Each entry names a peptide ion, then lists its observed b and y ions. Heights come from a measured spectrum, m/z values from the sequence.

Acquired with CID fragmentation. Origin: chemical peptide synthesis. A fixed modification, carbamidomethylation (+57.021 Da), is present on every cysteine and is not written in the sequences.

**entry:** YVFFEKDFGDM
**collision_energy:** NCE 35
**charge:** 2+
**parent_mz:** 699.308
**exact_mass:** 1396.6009
(263.1390 | 0.298) [b2]
(265.0853 | 0.048) [y2]
(322.1067 | 0.042) [y3]
(356.6522 | 0.001) [y6²⁺]
(410.2074 | 0.166) [b3]
(421.1735 | 0.002) [y7²⁺]
(465.2238 | 0.005) [b7²⁺]
(469.1751 | 0.040) [y4]
(494.7077 | 0.008) [y8²⁺]
(538.7580 | 0.013) [b8²⁺]
(557.2758 | 0.066) [b4]
(567.2687 | 0.014) [b9²⁺]
(568.2419 | 0.284) [y9²⁺]
(584.2021 | 0.036) [y5]
(624.7822 | 0.432) [b10²⁺]
(686.3184 | 0.092) [b5]
(712.2971 | 0.182) [y6]
(814.4134 | 0.036) [b6]
(841.3397 | 0.307) [y7]
(929.4404 | 0.077) [b7]
(988.4081 | 0.426) [y8]
(1076.5088 | 0.202) [b8]
(1133.5303 | 0.089) [b9]
(1135.4764 | 1.000) [y9]
(1234.5449 | 0.013) [y10]
(1248.5571 | 0.189) [b10]

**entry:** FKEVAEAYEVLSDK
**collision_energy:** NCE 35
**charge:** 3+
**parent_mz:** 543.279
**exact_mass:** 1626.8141
(175.0895 | 0.004) [y3²⁺]
(203.1103 | 0.001) [b3²⁺]
(231.6316 | 0.017) [y4²⁺]
(262.1397 | 0.119) [y2]
(276.1707 | 0.063) [b2]
(281.1658 | 0.081) [y5²⁺]
(288.1630 | 0.017) [b5²⁺]
(345.6871 | 0.062) [y6²⁺]
(349.1718 | 1.000) [y3]
(352.6843 | 0.148) [b6²⁺]
(388.2029 | 0.350) [b7²⁺]
(405.2133 | 0.039) [b3]
(427.2187 | 0.608) [y7²⁺]
(462.2558 | 0.966) [y4]
(462.7373 | 0.966) [y8²⁺]
(469.7346 | 0.411) [b8²⁺]
(504.2816 | 0.116) [b4]
(527.2586 | 0.088) [y9²⁺]
(534.2559 | 0.610) [b9²⁺]
(561.3243 | 0.820) [y5]
(562.7772 | 0.243) [y10²⁺]
(575.3188 | 0.219) [b5]
(583.7900 | 0.427) [b10²⁺]
(612.3113 | 0.010) [y11²⁺]
(640.3321 | 0.662) [b11²⁺]
(683.8481 | 0.270) [b12²⁺]
(690.3668 | 0.916) [y6]
(704.3614 | 0.309) [b6]
(740.8801 | 0.019) [y13²⁺]
(741.3616 | 0.162) [b13²⁺]
(775.3985 | 0.427) [b7]
(853.4302 | 0.470) [y7]
(924.4673 | 0.136) [y8]
(938.4618 | 0.135) [b8]
(1053.5099 | 0.015) [y9]
(1067.5044 | 0.132) [b9]
(1124.5470 | 0.002) [y10]
(1166.5729 | 0.035) [b10]
(1223.6154 | 0.001) [y11]

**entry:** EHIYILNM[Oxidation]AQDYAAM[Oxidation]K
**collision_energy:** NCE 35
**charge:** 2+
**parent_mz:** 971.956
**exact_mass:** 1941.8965
(294.1482 | 0.033) [y2]
(365.1853 | 0.169) [y3]
(380.1928 | 0.318) [b3]
(436.2224 | 0.207) [y4]
(457.2078 | 0.004) [y8²⁺]
(543.2562 | 0.188) [b4]
(551.2735 | 0.004) [b9²⁺]
(599.2858 | 0.414) [y5]
(615.3028 | 0.021) [b10²⁺]
(644.2890 | 0.268) [y11²⁺]
(656.3402 | 0.519) [b5]
(700.8311 | 0.102) [y12²⁺]
(714.3127 | 0.304) [y6]
(754.3480 | 0.099) [b12²⁺]
(769.4243 | 0.557) [b6]
(782.3627 | 0.053) [y13²⁺]
(789.8665 | 0.037) [b13²⁺]
(825.3851 | 0.184) [b14²⁺]
(838.9048 | 0.110) [y14²⁺]
(842.3713 | 0.312) [y7]
(883.4672 | 0.153) [b7]
(898.9028 | 0.346) [b15²⁺]
(907.4342 | 0.294) [y15²⁺]
(913.4084 | 0.415) [y8]
(1030.5027 | 0.166) [b8]
(1060.4438 | 0.233) [y9]
(1101.5398 | 0.175) [b9]
(1174.4867 | 1.000) [y10]
(1229.5983 | 0.183) [b10]
(1287.5708 | 0.972) [y11]
(1344.6252 | 0.313) [b11]
(1400.6549 | 0.447) [y12]
(1507.6886 | 0.187) [b12]
(1563.7181 | 0.530) [y13]
(1578.7257 | 0.192) [b13]
(1649.7628 | 0.150) [b14]
(1676.8022 | 0.147) [y14]
(1796.7982 | 0.012) [b15]
(1813.8612 | 0.005) [y15]

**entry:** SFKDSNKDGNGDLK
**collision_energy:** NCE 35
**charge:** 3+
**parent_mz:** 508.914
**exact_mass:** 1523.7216
(147.1128 | 0.011) [y1]
(182.1050 | 0.001) [b3²⁺]
(235.1077 | 0.031) [b2]
(239.6185 | 0.001) [b4²⁺]
(260.1969 | 0.399) [y2]
(273.6477 | 0.001) [y5²⁺]
(283.1345 | 0.001) [b5²⁺]
(302.1585 | 0.001) [y6²⁺]
(359.6719 | 0.005) [y7²⁺]
(363.2027 | 0.014) [b3]
(375.2238 | 0.003) [y3]
(404.2034 | 0.015) [b7²⁺]
(423.7194 | 0.022) [y8²⁺]
(432.2453 | 0.015) [y4]
(461.7169 | 0.071) [b8²⁺]
(478.2296 | 0.084) [b4]
(490.2276 | 0.009) [b9²⁺]
(546.2882 | 0.011) [y5]
(547.2491 | 0.021) [b10²⁺]
(565.2617 | 0.012) [b5]
(575.7598 | 0.005) [b11²⁺]
(603.3097 | 0.074) [y6]
(633.2733 | 1.000) [b12²⁺]
(645.8179 | 0.189) [y12²⁺]
(679.3046 | 0.026) [b6]
(689.8153 | 0.048) [b13²⁺]
(718.3366 | 0.117) [y7]
(719.3521 | 0.045) [y13²⁺]
(807.3995 | 0.022) [b7]
(846.4316 | 0.006) [y8]
(922.4265 | 0.010) [b8]
(960.4745 | 0.001) [y9]
(979.4479 | 0.004) [b9]
(1047.5065 | 0.002) [y10]
(1093.4908 | 0.001) [b10]
(1150.5123 | 0.001) [b11]
(1162.5334 | 0.002) [y11]
(1265.5393 | 0.001) [b12]

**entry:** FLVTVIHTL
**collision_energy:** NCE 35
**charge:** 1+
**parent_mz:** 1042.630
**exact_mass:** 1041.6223
(360.2282 | 0.005) [b3]
(370.2085 | 0.168) [y3]
(461.2758 | 0.037) [b4]
(483.2926 | 0.103) [y4]
(560.3442 | 0.069) [b5]
(582.3610 | 0.085) [y5]
(673.4283 | 0.098) [b6]
(683.4086 | 0.107) [y6]
(782.4771 | 0.206) [y7]
(810.4872 | 0.616) [b7]
(895.5612 | 0.031) [y8]
(911.5349 | 1.000) [b8]

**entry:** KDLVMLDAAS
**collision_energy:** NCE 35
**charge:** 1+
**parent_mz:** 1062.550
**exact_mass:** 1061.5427
(357.2133 | 0.010) [b3]
(363.1510 | 0.001) [y4]
(456.2816 | 0.032) [b4]
(476.2351 | 0.002) [y5]
(587.3221 | 0.058) [b5]
(607.2756 | 0.013) [y6]
(700.4062 | 0.178) [b6]
(706.3440 | 0.006) [y7]
(815.4332 | 0.296) [b7]
(819.4280 | 0.007) [y8]
(886.4703 | 0.370) [b8]
(934.4550 | 0.003) [y9]
(957.5074 | 1.000) [b9]